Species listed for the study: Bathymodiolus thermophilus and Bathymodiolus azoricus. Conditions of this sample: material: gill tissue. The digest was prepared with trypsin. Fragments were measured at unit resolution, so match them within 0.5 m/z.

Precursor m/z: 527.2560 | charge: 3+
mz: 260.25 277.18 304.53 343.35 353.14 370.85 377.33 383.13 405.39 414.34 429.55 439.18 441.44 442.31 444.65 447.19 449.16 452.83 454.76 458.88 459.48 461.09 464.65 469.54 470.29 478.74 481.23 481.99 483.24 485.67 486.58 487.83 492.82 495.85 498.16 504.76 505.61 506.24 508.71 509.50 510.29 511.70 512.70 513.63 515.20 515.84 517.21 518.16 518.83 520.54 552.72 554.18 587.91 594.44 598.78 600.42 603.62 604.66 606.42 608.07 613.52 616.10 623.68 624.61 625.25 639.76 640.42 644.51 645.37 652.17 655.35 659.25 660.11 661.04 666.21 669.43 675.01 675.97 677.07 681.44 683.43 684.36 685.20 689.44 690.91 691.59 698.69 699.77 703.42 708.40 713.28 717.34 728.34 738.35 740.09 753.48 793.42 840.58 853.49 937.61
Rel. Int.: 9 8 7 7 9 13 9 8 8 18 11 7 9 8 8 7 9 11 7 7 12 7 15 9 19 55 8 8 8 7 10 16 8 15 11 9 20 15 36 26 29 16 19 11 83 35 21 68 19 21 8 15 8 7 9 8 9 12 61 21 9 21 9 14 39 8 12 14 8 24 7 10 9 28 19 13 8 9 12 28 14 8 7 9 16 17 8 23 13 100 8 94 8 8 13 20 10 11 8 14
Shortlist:
- SHGSANADSFFQAIK [0.99]
Mods: none
Stretches of unproven order: S1-N6, A7-D8, Q12-A13
Peak assignments: 260.25 -> y2; 370.85 -> b8++; 414.34 -> b9++; 459.48 -> y4; 478.74 -> y8++ or b10-H2O++; 487.83 -> b10++; 554.18 -> b6; 606.42 -> y5; 625.25 -> b7 or b12++; 661.04 -> b13++; 708.40 -> b14-H2O++; 717.34 -> b14++; 753.48 -> y6; 840.58 -> y7